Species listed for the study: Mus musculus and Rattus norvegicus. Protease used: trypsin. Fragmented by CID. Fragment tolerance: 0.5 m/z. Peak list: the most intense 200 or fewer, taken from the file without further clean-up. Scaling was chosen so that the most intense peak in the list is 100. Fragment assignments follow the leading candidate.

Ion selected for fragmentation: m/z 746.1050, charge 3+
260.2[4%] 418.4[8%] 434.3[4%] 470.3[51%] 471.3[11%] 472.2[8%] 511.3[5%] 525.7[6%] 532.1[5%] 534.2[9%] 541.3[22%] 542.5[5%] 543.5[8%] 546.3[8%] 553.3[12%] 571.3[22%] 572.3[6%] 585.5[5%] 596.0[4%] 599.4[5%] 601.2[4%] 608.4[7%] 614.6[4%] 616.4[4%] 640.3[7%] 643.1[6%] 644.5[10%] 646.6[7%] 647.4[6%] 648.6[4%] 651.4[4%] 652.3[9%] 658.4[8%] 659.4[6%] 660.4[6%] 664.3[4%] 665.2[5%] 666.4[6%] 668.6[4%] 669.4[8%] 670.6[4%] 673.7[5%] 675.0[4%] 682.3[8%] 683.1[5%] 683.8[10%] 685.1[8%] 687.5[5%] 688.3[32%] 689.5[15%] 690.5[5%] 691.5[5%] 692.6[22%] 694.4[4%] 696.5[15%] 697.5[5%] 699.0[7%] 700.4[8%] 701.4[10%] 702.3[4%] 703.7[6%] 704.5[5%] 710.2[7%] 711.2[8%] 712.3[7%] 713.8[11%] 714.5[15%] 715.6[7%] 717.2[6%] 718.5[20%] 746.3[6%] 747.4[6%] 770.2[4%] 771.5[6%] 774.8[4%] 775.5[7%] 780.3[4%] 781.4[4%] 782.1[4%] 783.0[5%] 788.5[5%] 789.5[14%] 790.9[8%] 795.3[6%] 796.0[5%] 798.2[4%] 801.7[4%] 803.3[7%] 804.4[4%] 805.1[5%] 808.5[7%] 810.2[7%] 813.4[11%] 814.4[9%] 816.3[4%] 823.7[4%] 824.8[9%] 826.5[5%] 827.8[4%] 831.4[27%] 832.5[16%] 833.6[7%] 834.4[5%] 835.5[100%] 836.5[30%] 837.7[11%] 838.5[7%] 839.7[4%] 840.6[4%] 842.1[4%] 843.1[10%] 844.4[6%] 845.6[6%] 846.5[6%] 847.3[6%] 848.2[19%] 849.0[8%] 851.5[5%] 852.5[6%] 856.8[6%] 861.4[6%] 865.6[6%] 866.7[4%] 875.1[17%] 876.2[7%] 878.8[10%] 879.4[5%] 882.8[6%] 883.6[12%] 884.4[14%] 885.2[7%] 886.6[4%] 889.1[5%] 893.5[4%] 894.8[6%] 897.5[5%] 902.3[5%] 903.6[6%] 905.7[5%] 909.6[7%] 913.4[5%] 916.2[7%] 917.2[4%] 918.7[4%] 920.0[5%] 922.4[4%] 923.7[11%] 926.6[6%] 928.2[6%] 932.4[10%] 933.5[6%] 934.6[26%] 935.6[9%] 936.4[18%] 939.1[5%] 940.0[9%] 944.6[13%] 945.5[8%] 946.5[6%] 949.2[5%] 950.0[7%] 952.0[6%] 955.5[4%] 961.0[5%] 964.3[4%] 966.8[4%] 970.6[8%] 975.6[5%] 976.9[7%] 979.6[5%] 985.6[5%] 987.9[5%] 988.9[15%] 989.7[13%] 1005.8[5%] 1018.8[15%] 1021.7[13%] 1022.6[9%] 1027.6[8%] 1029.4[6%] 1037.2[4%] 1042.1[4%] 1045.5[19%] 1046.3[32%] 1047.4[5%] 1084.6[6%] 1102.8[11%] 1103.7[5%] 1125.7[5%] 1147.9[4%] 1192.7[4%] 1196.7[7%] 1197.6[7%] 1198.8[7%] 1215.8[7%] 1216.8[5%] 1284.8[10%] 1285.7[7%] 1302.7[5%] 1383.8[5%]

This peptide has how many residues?
21 amino acid residues.

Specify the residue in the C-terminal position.
Lysine, written K.

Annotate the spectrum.
260.2 = y(2); 470.3 = y(4); 541.3 = y(5); 688.3 = y(6); 835.5 = y(7); 934.6 = y(8); 1021.7 = y(9); 940.0 = y(17)(2+); 1018.8 = y(19)(2+); 571.3 = b(6); 718.5 = b(7); 831.4 = b(8); 944.6 = b(9); 1102.8 = b(11); 1215.8 = b(12); 1302.7 = b(13); 701.4 = b(14)(2+); 932.4 = b(18)(2+); 988.9 = b(19)(2+); 553.3 = b(6)-18; 700.4 = b(7)-18; 813.4 = b(8)-18; 692.6 = b(14)-18(2+); 875.1 = b(17)-18(2+); 923.7 = b(18)-18(2+); 1045.5 = b(20)(2+) or b(10); 471.3 = y(4) isotope; 542.5 = y(5) isotope; 572.3 = b(6) isotope; 689.5 = y(6) isotope; 832.5 = b(8) isotope; 836.5 = y(7) isotope; 935.6 = y(8) isotope; 945.5 = b(9) isotope; 1022.6 = y(9) isotope; 1103.7 = b(11) isotope; 1216.8 = b(12) isotope

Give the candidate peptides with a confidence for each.
VTGTLVFILTGLSVFM(+15.99)APILK, almost certain

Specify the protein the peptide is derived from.
Electrogenic sodium bicarbonate cotransporter 1 (Slc4a4, O88343, Mus musculus), residues 878 to 898 (other genes whose proteins hold it: 2).

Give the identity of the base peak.
What appears at m/z 835.5 is y(7), namely the last 7 residues (FMAPILK), charge 1+.

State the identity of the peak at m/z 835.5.
It is y(7) at m/z 835.5: the last 7 residues (FMAPILK), charge 1+.

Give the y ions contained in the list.
y2, y4, y5, y6, y7, y8, y9, y17 and y19.